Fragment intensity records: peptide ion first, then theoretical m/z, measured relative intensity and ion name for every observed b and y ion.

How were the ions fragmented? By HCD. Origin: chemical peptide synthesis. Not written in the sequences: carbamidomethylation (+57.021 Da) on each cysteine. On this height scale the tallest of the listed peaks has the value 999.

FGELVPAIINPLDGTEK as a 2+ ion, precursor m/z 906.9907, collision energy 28
    (147.113 : 14) y1
    (205.097 : 49) b2
    (334.140 : 244) b3
    (434.225 : 30) y4
    (447.224 : 353) b4
    (546.292 : 231) b5
    (549.251 : 13) y5
    (634.348 : 136) y12++
    (683.882 : 25) y13++
    (759.388 : 87) y7
    (827.466 : 15) b8
    (873.431 : 62) y8
    (986.515 : 68) y9
    (1099.599 : 25) y10
    (1170.636 : 19) y11
    (1267.689 : 999) y12
    (1366.758 : 38) y13

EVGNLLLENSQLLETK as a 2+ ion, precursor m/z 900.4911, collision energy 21
    (147.113 : 67) y1
    (229.118 : 45) b2
    (248.160 : 347) y2
    (286.140 : 15) b3
    (377.203 : 448) y3
    (400.183 : 116) b4
    (490.287 : 260) y4
    (513.267 : 360) b5
    (603.371 : 150) y5
    (626.351 : 316) b6
    (644.361 : 20) y11++
    (700.903 : 21) y12++
    (731.430 : 82) y6
    (739.435 : 150) b7
    (757.925 : 32) y13++
    (786.436 : 218) y14++
    (818.462 : 174) y7
    (835.970 : 24) y15++
    (868.477 : 101) b8
    (932.505 : 448) y8
    (982.520 : 42) b9
    (1061.547 : 821) y9
    (1069.552 : 32) b10
    (1174.631 : 999) y10
    (1197.611 : 41) b11
    (1287.715 : 656) y11
    (1310.695 : 86) b12
    (1400.800 : 131) y12
    (1423.779 : 148) b13
    (1514.842 : 13) y13
    (1552.822 : 87) b14
    (1571.864 : 62) y14
    (1653.869 : 19) b15

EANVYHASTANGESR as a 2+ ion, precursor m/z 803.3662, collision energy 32
    (201.087 : 110) b2
    (262.151 : 254) y2
    (315.130 : 450) b3
    (414.198 : 257) b4
    (515.239 : 209) y10++
    (596.771 : 265) y11++
    (714.321 : 165) b6
    (734.343 : 152) y7
    (821.375 : 449) y8
    (892.412 : 900) y9
    (1029.471 : 999) y10
    (1192.534 : 852) y11

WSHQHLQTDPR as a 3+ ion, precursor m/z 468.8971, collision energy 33
    (175.119 : 88) y1
    (272.172 : 999) y2
    (274.119 : 13) b2
    (338.651 : 12) b5++
    (395.193 : 32) b6++
    (411.178 : 15) b3
    (459.222 : 50) b7++
    (488.246 : 14) y4
    (566.286 : 22) y9++
    (567.260 : 90) b9++
    (609.802 : 21) y10++
    (616.305 : 41) y5
    (676.295 : 39) b5
    (789.379 : 18) b6

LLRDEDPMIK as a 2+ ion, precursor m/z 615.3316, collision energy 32
    (147.113 : 361) y1
    (260.197 : 189) y2
    (371.690 : 17) b6++
    (391.237 : 40) y3
    (420.217 : 115) b7++
    (488.290 : 463) y4
    (627.346 : 35) b5
    (742.373 : 999) b6
    (839.426 : 80) b7
    (970.466 : 365) b8
    (1083.550 : 95) b9

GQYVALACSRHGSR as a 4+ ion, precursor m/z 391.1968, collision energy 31
    (175.119 : 248) y1
    (186.087 : 176) b2
    (287.137 : 10) y7+++
    (306.670 : 10) y5++
    (310.816 : 11) y8+++
    (319.172 : 31) y3
    (348.510 : 13) y9+++
    (349.151 : 33) b3
    (350.186 : 76) y6++
    (372.189 : 15) y10+++
    (430.201 : 229) y7++
    (456.231 : 72) y4
    (465.720 : 612) y8++
    (519.256 : 13) b5
    (522.262 : 358) y9++
    (557.780 : 999) y10++
    (607.315 : 137) y11++